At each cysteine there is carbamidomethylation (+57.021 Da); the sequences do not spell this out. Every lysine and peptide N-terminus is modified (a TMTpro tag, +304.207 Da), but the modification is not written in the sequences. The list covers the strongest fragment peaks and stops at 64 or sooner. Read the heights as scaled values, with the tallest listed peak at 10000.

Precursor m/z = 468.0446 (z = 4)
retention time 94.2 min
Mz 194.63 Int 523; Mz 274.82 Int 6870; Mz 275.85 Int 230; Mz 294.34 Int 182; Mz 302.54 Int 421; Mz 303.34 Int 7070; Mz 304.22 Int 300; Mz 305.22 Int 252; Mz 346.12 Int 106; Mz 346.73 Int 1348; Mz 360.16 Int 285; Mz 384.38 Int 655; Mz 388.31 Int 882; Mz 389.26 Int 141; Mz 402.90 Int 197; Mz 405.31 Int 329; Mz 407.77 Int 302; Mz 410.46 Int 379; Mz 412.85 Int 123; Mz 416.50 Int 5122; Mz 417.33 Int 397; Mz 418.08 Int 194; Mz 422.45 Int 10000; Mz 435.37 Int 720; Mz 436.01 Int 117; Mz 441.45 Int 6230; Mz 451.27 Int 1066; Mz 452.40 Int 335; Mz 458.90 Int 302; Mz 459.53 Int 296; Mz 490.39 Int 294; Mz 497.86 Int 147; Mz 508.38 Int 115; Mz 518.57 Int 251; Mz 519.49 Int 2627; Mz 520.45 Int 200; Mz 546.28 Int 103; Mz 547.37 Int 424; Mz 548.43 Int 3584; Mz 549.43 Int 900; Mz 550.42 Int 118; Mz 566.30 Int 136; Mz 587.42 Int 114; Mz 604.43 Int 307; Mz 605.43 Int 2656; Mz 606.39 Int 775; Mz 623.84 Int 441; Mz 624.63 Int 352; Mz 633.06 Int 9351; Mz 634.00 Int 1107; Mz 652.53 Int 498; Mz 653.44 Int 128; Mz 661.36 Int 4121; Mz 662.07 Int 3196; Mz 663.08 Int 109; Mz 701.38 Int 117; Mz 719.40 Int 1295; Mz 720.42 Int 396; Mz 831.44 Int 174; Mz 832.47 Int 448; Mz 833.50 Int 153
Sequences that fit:
- LEGDLKGPK | 50%
- IEGDLKGPK | 50%
I/L variants: identical fragment masses.
Peak annotations, assuming the first:
m/z 274.82: y2 2+
m/z 303.34: y3 2+
m/z 346.73: y4 3+
m/z 407.77: b5-H2O 2+
m/z 451.27: y1
m/z 452.40: y1 M+1
m/z 519.49: y4 2+
m/z 547.37: b2
m/z 548.43: y2
m/z 549.43: y2 M+1
m/z 604.43: b3
m/z 605.43: y3
m/z 606.39: y3 M+1
m/z 633.06: b6 2+
m/z 661.36: b7 2+
m/z 662.07: y7 2+
m/z 719.40: b4
m/z 720.42: b4 M+1
m/z 832.47: b5
m/z 833.50: b5 M+1

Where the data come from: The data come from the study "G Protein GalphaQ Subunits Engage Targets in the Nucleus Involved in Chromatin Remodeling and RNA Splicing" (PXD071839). Origin (species): Homo sapiens. The protein sample was treated with trypsin for digestion. Recorded with CID fragmentation (instrument: Orbitrap Fusion). Fragment m/z values are accurate only to about 0.5.